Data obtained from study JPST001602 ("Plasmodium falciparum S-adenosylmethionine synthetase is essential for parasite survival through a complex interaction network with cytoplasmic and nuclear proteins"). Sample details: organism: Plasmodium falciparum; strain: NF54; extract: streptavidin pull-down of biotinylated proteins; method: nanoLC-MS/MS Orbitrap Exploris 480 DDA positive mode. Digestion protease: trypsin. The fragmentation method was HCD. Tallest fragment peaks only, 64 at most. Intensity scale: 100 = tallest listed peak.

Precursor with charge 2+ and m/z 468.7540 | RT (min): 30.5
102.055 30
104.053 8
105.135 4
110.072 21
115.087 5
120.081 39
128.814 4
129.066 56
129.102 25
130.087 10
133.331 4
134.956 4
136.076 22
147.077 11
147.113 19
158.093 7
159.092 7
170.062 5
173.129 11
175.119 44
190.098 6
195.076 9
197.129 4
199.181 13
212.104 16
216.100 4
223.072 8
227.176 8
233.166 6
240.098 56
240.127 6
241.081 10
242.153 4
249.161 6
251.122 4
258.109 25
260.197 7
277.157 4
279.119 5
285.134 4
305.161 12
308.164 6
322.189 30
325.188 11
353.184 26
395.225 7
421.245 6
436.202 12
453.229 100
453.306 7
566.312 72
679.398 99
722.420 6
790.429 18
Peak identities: y1 +R (175.119); y2 +F (322.189); y3 +M (453.229); y4 +I (566.312); y5 +L (679.398); b2 +EQ (258.109); y1-NH3 (158.093); y2-NH3 (305.161); y3-NH3 (436.202); y6-NH3 (790.429); b2-H2O (240.098); b2-NH3 (241.081); b3-H2O (353.184); a1 (102.055); int(LI-CO) (199.181); int(LI) (227.176); int(QL) (242.153); int(MF-CO) (251.122); int(MF) (279.119); M immonium (104.053); F immonium (120.081)
Shortlist:
- EQLIMFR: 0.99
Calculated mass: 935.4899 Da; Error: +3.8 ppm; Share of listed intensity explained: 66%; Bonds covered: 5 of 6; Precursor neutral mass: 935.493 Da; Order taken from the database: E1-Q2